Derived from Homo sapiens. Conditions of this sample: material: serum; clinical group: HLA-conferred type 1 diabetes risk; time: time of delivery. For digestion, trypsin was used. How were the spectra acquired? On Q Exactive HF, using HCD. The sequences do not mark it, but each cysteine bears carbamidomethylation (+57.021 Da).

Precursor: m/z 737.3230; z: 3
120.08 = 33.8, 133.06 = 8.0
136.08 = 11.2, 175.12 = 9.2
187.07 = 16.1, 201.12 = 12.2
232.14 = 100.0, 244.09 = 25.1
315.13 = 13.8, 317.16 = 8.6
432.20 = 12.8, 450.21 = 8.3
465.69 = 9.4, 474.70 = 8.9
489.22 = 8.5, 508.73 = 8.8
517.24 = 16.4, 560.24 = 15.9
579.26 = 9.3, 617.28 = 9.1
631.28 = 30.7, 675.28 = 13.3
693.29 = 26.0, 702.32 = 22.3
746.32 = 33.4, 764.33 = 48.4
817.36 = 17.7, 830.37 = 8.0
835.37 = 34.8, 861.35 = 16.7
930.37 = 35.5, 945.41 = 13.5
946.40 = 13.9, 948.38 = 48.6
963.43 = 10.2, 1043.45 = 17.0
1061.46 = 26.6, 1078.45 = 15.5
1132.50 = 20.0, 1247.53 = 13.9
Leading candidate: FFGHGAEDSLADQAANEW(+31.99)GR
Confidence in the match: good
PTMs: dioxidation on W18 | Elemental formula: C95H132N28O34 | Calculated mass: 2208.9461 Da | Cleavages seen: 15 of 19 | Taxon: Homo sapiens
Assignments:
120.08 = 33.8 F immonium, 133.06 = 8.0 ?
136.08 = 11.2 ?, 175.12 = 9.2 y1
187.07 = 16.1 int AD, 201.12 = 12.2 int SL
232.14 = 100.0 y2, 244.09 = 25.1 int DQ
315.13 = 13.8 int ADQ, 317.16 = 8.6 ?
432.20 = 12.8 y3-H2O, 450.21 = 8.3 y3
465.69 = 9.4 b9-H2O++, 474.70 = 8.9 b9++
489.22 = 8.5 b4, 508.73 = 8.8 ?
517.24 = 16.4 ?, 560.24 = 15.9 ?
579.26 = 9.3 y4, 617.28 = 9.1 b6
631.28 = 30.7 ?, 675.28 = 13.3 y5-H2O
693.29 = 26.0 y5, 702.32 = 22.3 ?
746.32 = 33.4 b7, 764.33 = 48.4 y6
817.36 = 17.7 y7-H2O, 830.37 = 8.0 ?
835.37 = 34.8 y7, 861.35 = 16.7 b8
930.37 = 35.5 b9-H2O, 945.41 = 13.5 ?
946.40 = 13.9 y8-NH3, 948.38 = 48.6 b9
963.43 = 10.2 y8, 1043.45 = 17.0 b10-H2O
1061.46 = 26.6 b10, 1078.45 = 15.5 y9
1132.50 = 20.0 b11, 1247.53 = 13.9 b12